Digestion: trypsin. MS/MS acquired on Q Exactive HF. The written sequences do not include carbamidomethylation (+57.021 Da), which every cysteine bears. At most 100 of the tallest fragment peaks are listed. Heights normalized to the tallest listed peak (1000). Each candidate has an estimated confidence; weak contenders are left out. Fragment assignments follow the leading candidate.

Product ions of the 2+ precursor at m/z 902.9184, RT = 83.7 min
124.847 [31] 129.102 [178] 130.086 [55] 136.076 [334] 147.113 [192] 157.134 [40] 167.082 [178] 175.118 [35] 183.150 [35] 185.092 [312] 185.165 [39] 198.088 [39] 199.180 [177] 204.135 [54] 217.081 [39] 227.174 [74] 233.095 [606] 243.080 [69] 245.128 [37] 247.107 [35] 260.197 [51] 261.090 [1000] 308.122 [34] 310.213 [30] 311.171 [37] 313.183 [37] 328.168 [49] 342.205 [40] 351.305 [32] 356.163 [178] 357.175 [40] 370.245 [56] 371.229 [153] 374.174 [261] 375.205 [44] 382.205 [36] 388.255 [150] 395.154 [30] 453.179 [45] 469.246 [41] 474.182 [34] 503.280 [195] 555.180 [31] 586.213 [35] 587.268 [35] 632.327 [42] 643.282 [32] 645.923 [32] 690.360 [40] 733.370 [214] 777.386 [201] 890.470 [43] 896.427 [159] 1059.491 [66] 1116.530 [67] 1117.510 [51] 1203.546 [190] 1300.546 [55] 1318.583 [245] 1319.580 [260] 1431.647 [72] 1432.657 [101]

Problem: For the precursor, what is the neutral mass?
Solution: It comes to 1803.822 Da, via (m/z − 1.00728) × 2.

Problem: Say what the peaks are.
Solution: 129.102: y1-H2O | 130.086: y1-NH3 | 136.076: imm. Y | 147.113: y1 | 199.180: internal LI-CO | 227.174: internal LI | 233.095: a2 | 243.080: b2-H2O | 245.128: internal ML | 260.197: y2 | 261.090: b2 | 308.122: internal SGY | 342.205: internal LID | 356.163: b3-H2O | 357.175: internal DQI | 370.245: y3-H2O | 371.229: y3-NH3 | 374.174: b3 | 388.255: y3 | 469.246: b4-H2O | 474.182: internal TEDQ | 503.280: y4 | 632.327: y5 | 733.370: y6 | 896.427: y7 | 1059.491: y8 | 1116.530: y9 | 1203.546: y10 | 1300.546: y11-H2O | 1318.583: y11 | 1319.580: y11 isotope | 1431.647: y12 | 1432.657: y12 isotope

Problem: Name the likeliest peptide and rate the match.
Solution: EMLIDSGYYTEDQIK (prob. 0.99)

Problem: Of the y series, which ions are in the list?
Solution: y1, y2, y3, y4, y5, y6, y7, y8, y9, y10, y11 and y12.

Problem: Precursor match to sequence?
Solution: The expected m/z is 902.9191, making the error -0.8 ppm.

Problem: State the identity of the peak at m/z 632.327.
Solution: The peak at m/z 632.327 is assigned to y5, which represents the last 5 residues (EDQIK), charge 1+.